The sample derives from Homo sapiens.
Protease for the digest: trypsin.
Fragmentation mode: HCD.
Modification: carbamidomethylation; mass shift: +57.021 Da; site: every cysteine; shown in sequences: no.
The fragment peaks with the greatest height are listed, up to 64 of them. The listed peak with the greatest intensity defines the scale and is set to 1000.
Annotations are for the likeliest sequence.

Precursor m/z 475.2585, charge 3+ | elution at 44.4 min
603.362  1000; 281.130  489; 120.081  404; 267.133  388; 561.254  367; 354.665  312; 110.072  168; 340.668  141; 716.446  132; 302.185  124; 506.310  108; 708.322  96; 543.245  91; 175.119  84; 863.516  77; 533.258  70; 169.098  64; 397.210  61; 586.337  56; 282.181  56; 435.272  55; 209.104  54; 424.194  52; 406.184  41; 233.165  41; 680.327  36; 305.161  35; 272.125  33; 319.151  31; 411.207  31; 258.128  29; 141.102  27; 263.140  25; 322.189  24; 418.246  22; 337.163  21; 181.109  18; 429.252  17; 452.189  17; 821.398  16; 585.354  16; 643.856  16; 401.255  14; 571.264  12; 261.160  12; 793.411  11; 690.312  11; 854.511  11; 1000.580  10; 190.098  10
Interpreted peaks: 175.119 [y1], 322.189 [y2], 435.272 [y3], 506.310 [y4], 603.362 [y5], 302.185 [y5^2+], 716.446 [y6], 863.516 [y7], 1000.580 [y8], 643.856 [y11^2+], 209.104 [b2], 337.163 [b3], 424.194 [b4], 561.254 [b5], 281.130 [b5^2+], 708.322 [b6], 354.665 [b6^2+], 411.207 [b7^2+], 305.161 [y2-NH3], 418.246 [y3-NH3], 586.337 [y5-NH3], 319.151 [b3-H2O], 406.184 [b4-H2O], 543.245 [b5-H2O], 272.125 [b5-H2O^2+], 690.312 [b6-H2O], 181.109 [a2], 533.258 [a5], 680.327 [a6], 141.102 [int(PA-CO)], 169.098 [int(PA)], 233.165 [int(FI-CO)], 261.160 [int(FI)], 282.181 [int(IPA)], 429.252 [int(FIPA)], 110.072 [H immonium], 120.081 [F immonium]
Assignment: HAQSHFIPALFR
How sure: almost certain, 99%
Formula: C67H98N20O15
Calculated monoisotopic mass: 1422.7521 Da
Bond coverage: 11 of 11
Species: Homo sapiens
Measured neutral mass: 1422.754 Da
Residues whose order the peaks leave open: none